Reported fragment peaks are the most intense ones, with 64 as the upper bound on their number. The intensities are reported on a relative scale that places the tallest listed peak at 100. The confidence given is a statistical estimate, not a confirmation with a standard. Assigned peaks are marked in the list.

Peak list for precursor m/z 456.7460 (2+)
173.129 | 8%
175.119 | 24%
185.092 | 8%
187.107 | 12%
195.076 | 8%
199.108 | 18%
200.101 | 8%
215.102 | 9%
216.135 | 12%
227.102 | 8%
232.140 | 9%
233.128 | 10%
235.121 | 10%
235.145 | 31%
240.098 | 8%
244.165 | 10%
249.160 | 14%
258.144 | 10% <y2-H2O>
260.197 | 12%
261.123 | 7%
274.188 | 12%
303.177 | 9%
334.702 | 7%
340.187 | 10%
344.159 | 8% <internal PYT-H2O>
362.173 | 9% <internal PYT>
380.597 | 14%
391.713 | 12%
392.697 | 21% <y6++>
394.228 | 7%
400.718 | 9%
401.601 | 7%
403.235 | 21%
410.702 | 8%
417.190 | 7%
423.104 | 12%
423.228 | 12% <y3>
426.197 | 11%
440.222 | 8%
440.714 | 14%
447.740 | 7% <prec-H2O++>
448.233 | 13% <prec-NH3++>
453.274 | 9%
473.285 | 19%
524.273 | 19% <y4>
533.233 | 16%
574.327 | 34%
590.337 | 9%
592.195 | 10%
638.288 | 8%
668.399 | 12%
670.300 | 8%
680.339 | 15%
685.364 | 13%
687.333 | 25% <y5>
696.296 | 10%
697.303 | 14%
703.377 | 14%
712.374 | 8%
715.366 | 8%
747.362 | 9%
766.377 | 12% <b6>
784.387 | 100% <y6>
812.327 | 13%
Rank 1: KPYTFEK
Estimated confidence: high, 99%
Runners-up: none
Modifications: none
Precursor mass error: +2.4 ppm
Protein: Transcriptional regulator (IclR family) (iclR, O66964)
Location: 27-33
Taxon: Aquifex aeolicus
Stretches of unproven order: F5-E6

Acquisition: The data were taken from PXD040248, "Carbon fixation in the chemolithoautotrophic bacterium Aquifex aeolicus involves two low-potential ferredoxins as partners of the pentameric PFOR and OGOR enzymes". Taxonomy: Aquifex aeolicus. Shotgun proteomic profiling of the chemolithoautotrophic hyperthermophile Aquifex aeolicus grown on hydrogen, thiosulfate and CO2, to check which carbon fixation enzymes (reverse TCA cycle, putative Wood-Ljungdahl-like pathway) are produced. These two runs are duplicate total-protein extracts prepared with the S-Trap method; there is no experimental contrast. Experimental condition: strain: VF5; material: cells; medium: SME mineral medium with thiosulfate under H2/CO2; time: late exponential phase; extract: total protein extract (5% SDS), S-Trap digestion. The digest was prepared with trypsin. The measurements used Q Exactive as the mass spectrometer and HCD for fragmentation.